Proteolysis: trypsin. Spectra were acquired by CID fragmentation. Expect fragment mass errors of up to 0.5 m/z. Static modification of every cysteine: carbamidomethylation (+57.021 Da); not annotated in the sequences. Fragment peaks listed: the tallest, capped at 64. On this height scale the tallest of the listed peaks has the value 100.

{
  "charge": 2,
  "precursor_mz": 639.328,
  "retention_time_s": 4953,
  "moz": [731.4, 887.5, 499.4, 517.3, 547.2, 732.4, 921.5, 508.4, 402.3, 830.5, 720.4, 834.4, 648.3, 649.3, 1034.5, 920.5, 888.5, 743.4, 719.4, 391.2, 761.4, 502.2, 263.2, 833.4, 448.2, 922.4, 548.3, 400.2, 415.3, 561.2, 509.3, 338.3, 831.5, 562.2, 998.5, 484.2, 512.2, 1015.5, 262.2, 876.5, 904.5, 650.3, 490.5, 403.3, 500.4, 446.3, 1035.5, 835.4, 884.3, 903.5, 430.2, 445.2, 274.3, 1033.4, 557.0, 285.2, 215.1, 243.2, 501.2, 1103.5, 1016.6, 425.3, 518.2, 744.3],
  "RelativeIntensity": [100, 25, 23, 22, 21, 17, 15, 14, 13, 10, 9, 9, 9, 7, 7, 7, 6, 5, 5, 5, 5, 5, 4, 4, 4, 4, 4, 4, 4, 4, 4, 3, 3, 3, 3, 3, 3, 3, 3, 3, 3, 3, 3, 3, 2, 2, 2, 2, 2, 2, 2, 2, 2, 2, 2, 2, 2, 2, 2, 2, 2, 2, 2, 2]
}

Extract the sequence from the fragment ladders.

Precursor record: m/z 639.328 | charge 2+ | neutral mass 1276.641 Da.

y fragments, read from the C-terminus, starting with one water and one proton (19.018):
y2 274.3: +255.3 = possibly R + V (order not shown)
y3 402.3: +128.0 = K/Q
y4 517.3: +115.0 = D
y6 731.4: +214.1 = possibly D + V, or L/I + T (order not shown)
y7 830.5: +99.1 = V
y8 887.5: +57.0 = G
y9 1015.5: +128.0 = K/Q
Subtract the last y ion from the whole peptide (MH+): 262.1 = possibly D + F, or D + M(+15.99), or M + M, or V + Y (order not shown)

Beginning at a proton (1.007), read the b ions from the N-terminus:
b2 263.2: +262.2 = possibly D + F, or D + M(+15.99), or M + M, or V + Y (order not shown)
b3 391.2: +128.0 = K/Q
b4 448.2: +57.0 = G
b5 547.2: +99.0 = V
b6 648.3: +101.1 = T
b7 761.4: +113.1 = L/I
b8 876.5: +115.1 = D
b10 1103.5: +227.0 = possibly A + R, or K/Q + V, or L/I + N (order not shown)
Step from the final b ion to the whole peptide (MH+ - H2O): 156.1 = R

The complement of y 274.3 lies 99.1 from b 1103.5: V

Partial sequence: <gap 262.2>(K/Q)GVTLD(K/Q)VR. Each L may be isoleucine.

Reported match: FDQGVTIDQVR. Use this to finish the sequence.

262.2: FD, 262.095 by calculation
The whole peptide comes to 1276.641 Da, against 1276.641 measured.

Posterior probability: 99%
Annotated peaks:
mz,ion
274.3,y2
402.3,y3
517.3,y4
731.4,y6
830.5,y7
887.5,y8
1015.5,y9
508.4,y9²⁺
263.2,b2
391.2,b3
448.2,b4
547.2,b5
648.3,b6
761.4,b7
876.5,b8
1103.5,b10
430.2,b4-H2O
743.4,b7-H2O
499.4,y9-H2O²⁺ or y4-H2O
403.3,y3 13C
518.2,y4 13C
548.3,b5 13C
732.4,y6 13C
831.5,y7 13C
888.5,y8 13C
1016.6,y9 13C